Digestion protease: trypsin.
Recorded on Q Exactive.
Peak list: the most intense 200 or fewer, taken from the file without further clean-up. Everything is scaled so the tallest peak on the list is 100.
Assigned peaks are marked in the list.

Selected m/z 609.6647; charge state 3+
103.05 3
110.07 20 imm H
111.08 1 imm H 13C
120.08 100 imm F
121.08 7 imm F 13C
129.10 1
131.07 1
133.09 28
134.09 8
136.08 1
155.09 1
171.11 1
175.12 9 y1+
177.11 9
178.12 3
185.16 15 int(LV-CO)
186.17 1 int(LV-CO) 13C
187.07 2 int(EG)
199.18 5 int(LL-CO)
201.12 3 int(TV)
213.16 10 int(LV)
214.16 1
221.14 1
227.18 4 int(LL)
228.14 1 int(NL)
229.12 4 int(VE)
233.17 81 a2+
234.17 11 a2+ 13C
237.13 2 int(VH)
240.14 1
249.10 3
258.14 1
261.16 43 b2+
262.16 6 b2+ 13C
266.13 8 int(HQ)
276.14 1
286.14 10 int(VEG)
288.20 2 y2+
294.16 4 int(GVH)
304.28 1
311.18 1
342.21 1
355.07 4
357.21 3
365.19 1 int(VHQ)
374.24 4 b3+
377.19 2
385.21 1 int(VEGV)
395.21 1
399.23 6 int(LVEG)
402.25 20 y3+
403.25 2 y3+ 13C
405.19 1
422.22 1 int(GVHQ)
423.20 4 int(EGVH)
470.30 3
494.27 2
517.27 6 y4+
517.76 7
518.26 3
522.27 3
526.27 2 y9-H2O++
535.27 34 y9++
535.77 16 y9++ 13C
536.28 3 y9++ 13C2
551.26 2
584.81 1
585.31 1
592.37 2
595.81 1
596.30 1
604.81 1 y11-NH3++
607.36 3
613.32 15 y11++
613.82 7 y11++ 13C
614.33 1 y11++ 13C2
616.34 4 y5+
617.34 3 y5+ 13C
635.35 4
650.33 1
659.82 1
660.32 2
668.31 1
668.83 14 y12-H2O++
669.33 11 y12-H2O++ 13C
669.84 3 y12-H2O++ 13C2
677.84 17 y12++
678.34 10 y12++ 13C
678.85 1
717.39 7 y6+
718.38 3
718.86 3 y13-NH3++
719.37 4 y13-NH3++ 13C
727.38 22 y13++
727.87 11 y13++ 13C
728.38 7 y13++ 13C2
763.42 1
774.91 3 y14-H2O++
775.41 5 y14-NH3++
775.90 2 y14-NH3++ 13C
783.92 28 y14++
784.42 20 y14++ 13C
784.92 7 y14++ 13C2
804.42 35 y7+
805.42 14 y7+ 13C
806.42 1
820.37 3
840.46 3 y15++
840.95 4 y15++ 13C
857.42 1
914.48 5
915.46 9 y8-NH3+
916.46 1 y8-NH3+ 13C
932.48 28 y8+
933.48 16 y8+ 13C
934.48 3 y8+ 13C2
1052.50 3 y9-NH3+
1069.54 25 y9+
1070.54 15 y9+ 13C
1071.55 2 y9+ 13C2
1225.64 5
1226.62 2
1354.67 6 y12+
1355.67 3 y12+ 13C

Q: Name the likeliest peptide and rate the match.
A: FLLVEGVHQSTVDNLR
Certainty: 0.99

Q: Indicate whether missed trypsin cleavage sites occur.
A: Zero.

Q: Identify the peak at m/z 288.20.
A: Ion: y2+. m/z: 288.20. Corresponds to the last 2 residues (LR), charge 1+.

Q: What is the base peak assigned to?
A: m/z 120.08, ion imm F, the immonium ion of phenylalanine.